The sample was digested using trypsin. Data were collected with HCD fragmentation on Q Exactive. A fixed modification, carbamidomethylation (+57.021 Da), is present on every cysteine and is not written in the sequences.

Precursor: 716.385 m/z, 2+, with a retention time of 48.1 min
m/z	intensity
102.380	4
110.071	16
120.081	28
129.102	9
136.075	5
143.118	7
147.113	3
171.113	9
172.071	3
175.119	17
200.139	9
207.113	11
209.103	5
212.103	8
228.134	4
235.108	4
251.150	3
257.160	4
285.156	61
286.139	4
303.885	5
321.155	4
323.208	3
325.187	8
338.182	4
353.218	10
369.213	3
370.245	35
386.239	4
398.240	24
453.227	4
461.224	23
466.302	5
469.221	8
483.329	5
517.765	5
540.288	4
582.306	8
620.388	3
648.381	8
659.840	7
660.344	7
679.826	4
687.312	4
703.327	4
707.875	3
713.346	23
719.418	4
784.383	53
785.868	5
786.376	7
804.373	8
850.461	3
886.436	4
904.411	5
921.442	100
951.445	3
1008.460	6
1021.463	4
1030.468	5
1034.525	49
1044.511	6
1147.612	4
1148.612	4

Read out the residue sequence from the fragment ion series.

A precursor at m/z 716.385 with charge 2+ means a neutral mass of 1430.755 Da.

The y ions, taken from the C-terminus, build up from water plus a proton (19.018):
y1 175.119: +156.101 = R
y2 338.182: +163.063 = Y
y3 469.221: +131.039 = M
y4 582.306: +113.085 = L/I
y5 713.346: +131.040 = M
y6 784.383: +71.037 = A
y7 921.442: +137.059 = H
y8 1034.525: +113.083 = L/I
y9 1147.612: +113.087 = L/I
The whole peptide (MH+) lies 284.15 above the last y ion, matching a mass that would fit Q + R

With a proton (1.007) as the starting point, the b ladder from the N-terminus reads:
b2 171.113: +170.106 = a mass that would fit A + V, or G + L/I
b3 285.156: +114.043 = N
b4 398.240: +113.084 = L/I
b6 648.381: +250.141 = a mass that would fit H + L/I
b7 719.418: +71.037 = A
b8 850.461: +131.043 = M

Together the steps give <170.106>NLLHAMLMYR, with each open stretch written as its mass. L is written for L/I.

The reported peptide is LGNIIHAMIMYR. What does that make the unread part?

- LG: calculated 170.106, observed 170.106
Peptide mass: 1430.753 Da (calculated).

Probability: 0.99
Ions assigned:
- 175.119: y1
- 338.182: y2
- 469.221: y3
- 582.306: y4
- 713.346: y5
- 784.383: y6
- 921.442: y7
- 461.224: y7^2+
- 1034.525: y8
- 517.765: y8^2+
- 1147.612: y9
- 659.840: y11^2+
- 171.113: b2
- 285.156: b3
- 398.240: b4
- 648.381: b6
- 719.418: b7
- 850.461: b8
- 321.155: y2-NH3
- 904.411: y7-NH3
- 143.118: a2
- 257.160: a3
- 370.245: a4
- 620.388: a6
- 707.875: prec-NH3^2+
- 172.071: int GN
- 200.139: int NI-CO
- 209.103: int HA
- 228.134: int NI
- 251.150: int IH
- 453.227: int IHAM
- 110.071: imm H
- 136.075: imm Y
- 660.344: y11^2+ isotope
- 1148.612: y9 isotope